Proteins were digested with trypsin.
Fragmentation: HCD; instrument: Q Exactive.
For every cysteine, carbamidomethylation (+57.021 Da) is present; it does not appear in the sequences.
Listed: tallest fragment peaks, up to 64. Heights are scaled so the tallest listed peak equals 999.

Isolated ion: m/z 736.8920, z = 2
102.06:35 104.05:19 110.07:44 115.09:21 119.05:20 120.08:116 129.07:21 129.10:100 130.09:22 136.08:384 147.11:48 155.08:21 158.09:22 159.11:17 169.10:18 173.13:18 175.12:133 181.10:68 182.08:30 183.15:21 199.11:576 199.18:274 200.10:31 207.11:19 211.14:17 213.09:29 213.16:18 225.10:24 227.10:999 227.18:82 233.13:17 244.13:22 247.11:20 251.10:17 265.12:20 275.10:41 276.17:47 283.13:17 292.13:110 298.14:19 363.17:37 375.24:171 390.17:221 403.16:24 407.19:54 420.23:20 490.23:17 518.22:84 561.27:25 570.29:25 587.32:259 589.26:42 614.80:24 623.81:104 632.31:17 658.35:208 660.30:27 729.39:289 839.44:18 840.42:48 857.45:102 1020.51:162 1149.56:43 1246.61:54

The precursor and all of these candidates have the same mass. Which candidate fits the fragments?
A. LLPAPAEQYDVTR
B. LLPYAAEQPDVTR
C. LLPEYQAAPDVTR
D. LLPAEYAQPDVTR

The answer is LLPEYQAAPDVTR, option C. b and y ion matches: 7 for A, 8 for B, 12 for C and 8 for D.

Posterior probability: 99%
Peak assignments: PE internal = 227.10, PE-CO internal = 199.11, immonium Y = 136.08, y(7)+ = 729.39, a(2)+ = 199.18, y(5)+ = 587.32, PEY internal = 390.17, y(6)+ = 658.35, y(3)+ = 375.24, y(9)+ = 1020.51, y(1)+ = 175.12, YQ internal = 292.13, y(11)++ = 623.81, y(8)+ = 857.45, PEYQ internal = 518.22, b(2)+ = 227.18, y(11)+ = 1246.61, y(8)-NH3+ = 840.42, y(2)+ = 276.17, y(10)+ = 1149.56, PEYQA internal = 589.26, YQA internal = 363.17, immonium E = 102.06, QA internal = 200.10, PD internal = 213.09, PEYQAA internal = 660.30, y(5)-NH3+ = 570.29, y(11)-H2O++ = 614.80, y(1)-NH3+ = 158.09, LP-CO internal = 183.15, y(8)-H2O++ = 420.23, AP internal = 169.10, y(8)-H2O+ = 839.44, LP internal = 211.14